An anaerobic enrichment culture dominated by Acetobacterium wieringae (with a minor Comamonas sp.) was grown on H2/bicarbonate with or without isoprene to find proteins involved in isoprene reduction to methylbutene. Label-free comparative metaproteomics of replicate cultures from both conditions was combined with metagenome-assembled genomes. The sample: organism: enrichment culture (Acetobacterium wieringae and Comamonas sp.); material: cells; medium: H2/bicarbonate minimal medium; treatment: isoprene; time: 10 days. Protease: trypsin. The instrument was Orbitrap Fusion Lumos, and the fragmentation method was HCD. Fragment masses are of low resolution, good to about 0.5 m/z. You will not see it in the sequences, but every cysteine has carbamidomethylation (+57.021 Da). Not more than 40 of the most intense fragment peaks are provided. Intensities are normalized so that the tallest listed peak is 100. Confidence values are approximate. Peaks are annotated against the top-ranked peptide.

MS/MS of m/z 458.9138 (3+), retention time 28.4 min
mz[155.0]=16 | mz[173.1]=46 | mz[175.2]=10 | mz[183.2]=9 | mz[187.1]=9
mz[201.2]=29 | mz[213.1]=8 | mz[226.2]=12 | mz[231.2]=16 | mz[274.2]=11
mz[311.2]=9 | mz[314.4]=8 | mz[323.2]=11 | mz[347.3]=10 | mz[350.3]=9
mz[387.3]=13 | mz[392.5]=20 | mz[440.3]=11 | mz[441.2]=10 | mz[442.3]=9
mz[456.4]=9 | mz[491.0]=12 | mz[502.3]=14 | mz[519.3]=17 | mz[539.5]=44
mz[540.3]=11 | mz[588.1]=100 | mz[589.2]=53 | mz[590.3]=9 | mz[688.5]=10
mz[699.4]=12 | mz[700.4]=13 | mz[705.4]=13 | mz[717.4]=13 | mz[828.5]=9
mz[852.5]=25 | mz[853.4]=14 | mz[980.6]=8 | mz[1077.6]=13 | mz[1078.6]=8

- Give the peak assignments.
  y11²⁺ (588.1), a2 (173.1), y10²⁺ (539.5), b2 (201.2), y8 (852.5), y11³⁺ (392.5), y5 (519.3), y8 M+1 (853.4), y5-NH3 (502.3), y7 (705.4), y10 (1077.6), y9²⁺ (491.0), y3 (347.3), b2-H2O (183.2), y9 (980.6), y10 M+1 (1078.6)

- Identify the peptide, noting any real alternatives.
  AEPPKFSVGDTVK
Match confidence: 99%
Alternative assignments: nothing close

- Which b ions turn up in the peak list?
  b2.

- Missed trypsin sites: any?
  Yes: after K5 (1 in all).